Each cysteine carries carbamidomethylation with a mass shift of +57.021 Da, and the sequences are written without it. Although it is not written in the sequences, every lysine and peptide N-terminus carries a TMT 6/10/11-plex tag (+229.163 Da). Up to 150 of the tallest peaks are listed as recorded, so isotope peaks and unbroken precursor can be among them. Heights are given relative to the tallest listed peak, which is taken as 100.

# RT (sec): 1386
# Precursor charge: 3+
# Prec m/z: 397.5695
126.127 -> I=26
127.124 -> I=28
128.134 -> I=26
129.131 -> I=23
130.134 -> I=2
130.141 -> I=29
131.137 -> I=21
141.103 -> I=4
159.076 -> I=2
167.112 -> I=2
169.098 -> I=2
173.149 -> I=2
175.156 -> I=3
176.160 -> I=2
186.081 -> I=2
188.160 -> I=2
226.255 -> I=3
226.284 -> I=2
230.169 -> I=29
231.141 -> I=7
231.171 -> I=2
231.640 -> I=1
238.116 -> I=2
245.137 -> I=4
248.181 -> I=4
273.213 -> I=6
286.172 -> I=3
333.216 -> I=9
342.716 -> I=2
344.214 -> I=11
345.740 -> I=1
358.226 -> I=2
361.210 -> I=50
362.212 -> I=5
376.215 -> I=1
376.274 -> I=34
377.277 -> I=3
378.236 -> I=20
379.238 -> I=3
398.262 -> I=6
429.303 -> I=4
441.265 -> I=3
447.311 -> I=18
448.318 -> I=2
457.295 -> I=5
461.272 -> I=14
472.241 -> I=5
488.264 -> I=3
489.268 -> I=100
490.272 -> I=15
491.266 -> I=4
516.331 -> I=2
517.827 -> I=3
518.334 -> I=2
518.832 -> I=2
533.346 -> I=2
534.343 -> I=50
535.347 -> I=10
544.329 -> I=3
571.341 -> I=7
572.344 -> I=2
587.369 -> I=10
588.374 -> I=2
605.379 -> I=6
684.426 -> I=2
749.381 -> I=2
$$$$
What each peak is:
376.274	y(1) +K
447.311	y(2) +A
534.343	y(3) +S
605.379	y(4) +A
361.210	b(1) +M
489.268	b(2) +Q
429.303	y(2)-H2O
516.331	y(3)-H2O
587.369	y(4)-H2O
684.426	y(5)-H2O
342.716	y(5)-H2O++
472.241	b(2)-NH3
333.216	a(1)
461.272	a(2)
141.103	internal PA-CO
159.076	internal AS
169.098	internal PA
230.169	tag ion
126.127	reporter ion
127.124	reporter ion
128.134	reporter ion
129.131	reporter ion
130.134	reporter ion
130.141	reporter ion
131.137	reporter ion
231.171	tag ion isotope
362.212	b(1) isotope
377.277	y(1) isotope
448.318	y(2) isotope
490.272	b(2) isotope
535.347	y(3) isotope
588.374	y(4)-H2O isotope
Match: MQPASAK - 99%
Theoretical neutral mass: 1189.6895 Da; Mass error: -2.4 ppm; Backbone bonds with an ion: 6 of 6; Protein match: Prostaglandin E synthase 3 (PTGES3, Q15185); Observed mass: 1189.687 Da

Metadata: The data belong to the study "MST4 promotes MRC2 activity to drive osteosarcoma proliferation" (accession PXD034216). The biological material was derived from Homo sapiens. Experimental condition: strain: SaOS-2; material: osteosarcoma cells; tmt mix: MST4 overexpression and empty vector control, three replicates each. The enzyme used for digestion was trypsin. Setup: Orbitrap Fusion, HCD.